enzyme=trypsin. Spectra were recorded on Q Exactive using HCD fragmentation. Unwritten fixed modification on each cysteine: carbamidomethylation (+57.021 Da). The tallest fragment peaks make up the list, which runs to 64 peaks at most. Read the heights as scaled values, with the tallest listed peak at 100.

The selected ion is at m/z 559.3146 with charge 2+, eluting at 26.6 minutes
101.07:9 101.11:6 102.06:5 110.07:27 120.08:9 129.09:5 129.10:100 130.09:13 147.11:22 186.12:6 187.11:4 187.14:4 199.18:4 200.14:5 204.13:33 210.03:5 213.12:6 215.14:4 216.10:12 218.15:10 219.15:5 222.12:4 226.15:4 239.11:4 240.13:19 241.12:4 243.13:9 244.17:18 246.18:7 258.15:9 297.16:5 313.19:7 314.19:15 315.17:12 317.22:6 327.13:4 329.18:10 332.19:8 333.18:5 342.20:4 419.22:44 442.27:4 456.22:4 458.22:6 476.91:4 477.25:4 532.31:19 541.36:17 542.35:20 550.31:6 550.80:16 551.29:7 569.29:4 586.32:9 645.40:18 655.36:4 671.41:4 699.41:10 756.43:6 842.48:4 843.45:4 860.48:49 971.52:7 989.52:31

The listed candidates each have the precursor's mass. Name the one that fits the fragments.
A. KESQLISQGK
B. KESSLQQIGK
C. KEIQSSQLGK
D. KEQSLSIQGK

Answer: A
Ion matches (b and y): 12 for A, 7 for B, 9 for C and 10 for D.

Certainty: near certain
Peaks accounted for: 101.07 = imm Q; 101.11 = a1; 102.06 = imm E; 129.10 = y1-18; 130.09 = y1-17; 147.11 = y1; 186.12 = y2-18; 187.11 = y2-17; 204.13 = y2; 216.10 = internal SQ; 240.13 = b2-18; 241.12 = b2-17; 258.15 = b2; 315.17 = y3-17; 329.18 = internal SQL; 332.19 = y3; 419.22 = y4; 442.27 = internal SQLI; 458.22 = internal ESQL; 532.31 = y5; 550.31 = precursor-18^2; 550.80 = precursor-17^2; 569.29 = b5-17; 586.32 = b5; 645.40 = y6; 671.41 = a6; 699.41 = b6; 756.43 = y7-17; 842.48 = y8-18; 843.45 = y8-17; 860.48 = y8; 971.52 = b9; 989.52 = y9